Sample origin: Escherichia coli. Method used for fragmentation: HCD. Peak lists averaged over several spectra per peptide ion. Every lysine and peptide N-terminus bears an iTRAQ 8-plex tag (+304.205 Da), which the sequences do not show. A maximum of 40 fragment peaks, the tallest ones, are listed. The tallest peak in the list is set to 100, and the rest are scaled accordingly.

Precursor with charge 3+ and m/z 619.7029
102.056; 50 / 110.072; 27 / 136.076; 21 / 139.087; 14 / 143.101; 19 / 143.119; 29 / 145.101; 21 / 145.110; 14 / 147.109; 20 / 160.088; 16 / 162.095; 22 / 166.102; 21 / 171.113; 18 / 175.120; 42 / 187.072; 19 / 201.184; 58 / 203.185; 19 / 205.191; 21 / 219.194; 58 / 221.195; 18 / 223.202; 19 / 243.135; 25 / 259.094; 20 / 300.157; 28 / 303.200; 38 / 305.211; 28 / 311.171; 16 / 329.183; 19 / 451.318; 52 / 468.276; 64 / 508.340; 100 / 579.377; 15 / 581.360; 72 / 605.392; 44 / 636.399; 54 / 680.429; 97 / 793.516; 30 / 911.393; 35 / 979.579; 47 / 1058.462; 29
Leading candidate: YIVIEGLEGAGK
Assignment confidence: almost certain
Calculated mass: 1856.0869 Da
Matched intensity: 55%
Bonds covered: 9 of 11
Protein match: Thymidylate kinase (tmk, P0A720)
Protein's organism: Escherichia coli
Peak identities:
451.318: y1
508.340: y2
579.377: y3
636.399: y4
468.276: b1
581.360: b2
680.429: b3
793.516: b4
979.579: b6
143.119: internal-GL-28
171.113: internal-GL
187.072: internal-EG
243.135: internal-IE
300.157: internal-IEG
102.056: immonium E
136.076: immonium Y
305.211: cleaved tag